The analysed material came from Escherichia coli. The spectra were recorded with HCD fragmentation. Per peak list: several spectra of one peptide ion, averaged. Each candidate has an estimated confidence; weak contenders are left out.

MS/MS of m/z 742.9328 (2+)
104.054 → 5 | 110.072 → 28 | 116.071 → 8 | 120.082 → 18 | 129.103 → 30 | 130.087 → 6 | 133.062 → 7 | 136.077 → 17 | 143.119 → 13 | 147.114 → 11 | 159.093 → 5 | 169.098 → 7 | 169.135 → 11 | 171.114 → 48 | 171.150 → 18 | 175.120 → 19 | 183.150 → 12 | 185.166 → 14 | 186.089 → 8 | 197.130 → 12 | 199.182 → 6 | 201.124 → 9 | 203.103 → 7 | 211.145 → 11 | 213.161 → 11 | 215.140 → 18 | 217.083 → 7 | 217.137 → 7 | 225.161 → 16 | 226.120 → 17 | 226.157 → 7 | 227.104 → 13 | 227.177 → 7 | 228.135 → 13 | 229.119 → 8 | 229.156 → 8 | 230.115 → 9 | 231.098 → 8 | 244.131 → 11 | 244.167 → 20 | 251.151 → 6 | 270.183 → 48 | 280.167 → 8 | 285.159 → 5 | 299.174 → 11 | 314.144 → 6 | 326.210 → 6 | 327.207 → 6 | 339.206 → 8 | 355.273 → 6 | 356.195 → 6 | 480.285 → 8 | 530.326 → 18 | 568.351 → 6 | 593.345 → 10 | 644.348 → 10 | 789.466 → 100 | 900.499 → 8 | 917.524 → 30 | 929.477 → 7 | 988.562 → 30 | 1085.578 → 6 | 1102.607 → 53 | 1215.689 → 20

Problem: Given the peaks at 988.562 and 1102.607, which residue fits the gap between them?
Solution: The spacing of 114.045 matches asparagine (N), whose residue mass is 114.043.

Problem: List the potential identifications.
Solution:
- VAVINAQPVGFITR [near certain]

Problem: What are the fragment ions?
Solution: immonium F = 120.082, a2 = 143.119, int(PV-CO) = 169.135, b2 = 171.114, y1 = 175.120, int(VI-CO) = 185.166, int(NA) = 186.089, int(PV) = 197.130, int(VI) = 213.161, int(IT) = 215.140, int(QP) = 226.120, int(IN) = 228.135, b3 = 270.183, int(INA) = 299.174, int(NAQ) = 314.144, int(VIN) = 327.207, b5-NH3 = 480.285, b6 = 568.351, y5 = 593.345, y7 = 789.466, y8-NH3 = 900.499, y8 = 917.524, y9 = 988.562, y10-NH3 = 1085.578, y10 = 1102.607, y11 = 1215.689

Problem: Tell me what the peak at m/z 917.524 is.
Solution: That's y8 at m/z 917.524, in other words the last 8 residues (QPVGFITR), charge 1+.

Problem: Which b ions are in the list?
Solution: b2, b3 and b6.

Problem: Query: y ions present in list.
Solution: y1, y5, y7, y8, y9, y10 and y11.